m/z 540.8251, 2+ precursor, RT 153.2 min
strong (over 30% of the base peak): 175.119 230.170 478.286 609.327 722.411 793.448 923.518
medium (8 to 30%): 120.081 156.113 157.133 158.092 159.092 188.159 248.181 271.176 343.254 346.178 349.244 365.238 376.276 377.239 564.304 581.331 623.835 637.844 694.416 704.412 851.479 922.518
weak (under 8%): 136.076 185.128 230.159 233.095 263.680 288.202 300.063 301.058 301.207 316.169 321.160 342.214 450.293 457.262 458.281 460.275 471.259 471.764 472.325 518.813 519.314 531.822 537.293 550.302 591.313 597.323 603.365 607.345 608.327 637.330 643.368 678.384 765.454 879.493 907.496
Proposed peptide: [+229.1629]-FTMLALR (confidence 99%)
Modifications: a TMT 6/10/11-plex tag on the N-terminus | Molecular formula: C47[13C]4H86N11[15N]O11S | Error: -0.7 ppm | Intensity explained: 65% | Backbone bonds with an ion: 6 of 6 | From protein: Cytochrome P450 2S1 (CYP2S1, Q96SQ9)
Assigned peaks: y1 175.12, y2 288.20, y4 472.33, y5 603.37, y6 704.41, b1 377.24, b2 478.29, b3 609.33, b4 722.41, b5 793.45, y1-NH3 158.09, y2-NH3 271.18, y3-NH3 342.21, b2-H2O 460.28, b3-H2O 591.31, a1 349.24, a2 450.29, a3 581.33, a4 694.42, a5 765.45, precursor-H2O 2+ 531.82, internal LA-CO 157.13, internal LA 185.13, internal TM 233.10, internal MLA 316.17, internal TML 346.18, imm F 120.08, cleaved tag 230.17

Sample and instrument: Biological source: Homo sapiens. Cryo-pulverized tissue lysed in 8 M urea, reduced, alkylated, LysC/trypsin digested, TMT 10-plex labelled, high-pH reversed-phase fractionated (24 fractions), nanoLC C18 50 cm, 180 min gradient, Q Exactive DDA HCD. The digest was prepared with trypsin. Instrument: Q Exactive; fragmentation: HCD.